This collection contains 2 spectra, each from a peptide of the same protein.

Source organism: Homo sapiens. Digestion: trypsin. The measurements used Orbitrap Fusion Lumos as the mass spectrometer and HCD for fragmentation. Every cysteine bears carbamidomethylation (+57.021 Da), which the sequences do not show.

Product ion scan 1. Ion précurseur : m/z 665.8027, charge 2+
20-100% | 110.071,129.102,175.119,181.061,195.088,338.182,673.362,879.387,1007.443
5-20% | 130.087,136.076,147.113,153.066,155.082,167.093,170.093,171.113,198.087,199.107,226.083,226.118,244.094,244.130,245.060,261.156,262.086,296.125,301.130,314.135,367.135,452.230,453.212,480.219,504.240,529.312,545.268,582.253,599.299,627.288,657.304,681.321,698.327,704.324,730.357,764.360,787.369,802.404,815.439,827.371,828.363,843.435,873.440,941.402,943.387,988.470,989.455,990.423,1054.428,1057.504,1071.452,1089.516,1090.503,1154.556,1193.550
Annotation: H immonium 110.071, y1-H2O 129.102, b2 195.088, y2 261.156, b6 627.288, b4 367.135, b7 698.327, y1 147.113, b5 480.219, b8 827.371, y1-NH3 130.087, y11 1193.550, y2-NH3 244.130, y4 504.240, b9 941.402, y6 704.324, a2 167.093
Ranked matches:
- HGGDLFAENENK | very strong, 99%
Looks chimeric with: NM[Oxidation]QDM[Oxidation]VEDYR (2+, m/z 666.76): y1 175.119, b2 262.086, y2 338.182, y3 453.212, y4 582.253, y5 681.321, y7 943.387

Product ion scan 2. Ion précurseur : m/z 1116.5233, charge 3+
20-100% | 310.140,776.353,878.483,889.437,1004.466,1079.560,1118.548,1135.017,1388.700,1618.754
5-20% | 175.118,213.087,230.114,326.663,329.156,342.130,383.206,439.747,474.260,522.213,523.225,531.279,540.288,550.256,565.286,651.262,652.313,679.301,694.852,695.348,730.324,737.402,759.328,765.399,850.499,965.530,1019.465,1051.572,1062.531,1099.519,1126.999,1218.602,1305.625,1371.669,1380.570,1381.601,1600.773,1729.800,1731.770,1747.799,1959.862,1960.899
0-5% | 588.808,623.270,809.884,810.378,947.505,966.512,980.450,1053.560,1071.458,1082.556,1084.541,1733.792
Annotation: y8 776.353, b10 1079.560, y9 889.437, y22++ 1135.017, b13 1388.700, PPD internal 310.140, y16 1618.754, y10 1004.466, b8 878.483, a10 1051.572, PPDPDE internal 651.262, y6 550.256, y13 1305.625, b10-H2O++ 531.279, b7 765.399, y19 1959.862, b10-NH3 1062.531, b3 329.156, b5 565.286, b16 1729.800, b6++ 326.663, b9 965.530, b9-H2O++ 474.260, y11-H2O 1099.519, b6 652.313, b10++ 540.288, y1 175.118, PDE internal 342.130, y8-NH3 759.328, b13++ isotope 695.348, y12 1218.602, b8++ 439.747, b13++ 694.852, b7++ 383.206, b15 1600.773, PD internal 213.087, y7 679.301, a7 737.402, b13-NH3 1371.669, y17 1747.799, b9-H2O 947.505, y16++ isotope 810.378, y19++ 980.450, b11++ 588.808, y16++ 809.884
Ranked matches:
- RGDVHSLLSNPPDPDEPSESTLDIPEGGSSSR | very strong, 99%

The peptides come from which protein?
Ankyrin repeat and IBR domain-containing protein 1 (ANKIB1, Q9P2G1).

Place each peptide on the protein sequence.
HGGDLFAENENK (167-178), RGDVHSLLSNPPDPDEPSESTLDIPEGGSSSR (777-808).

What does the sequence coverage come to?
covered=44; length=1089 residues; coverage=4%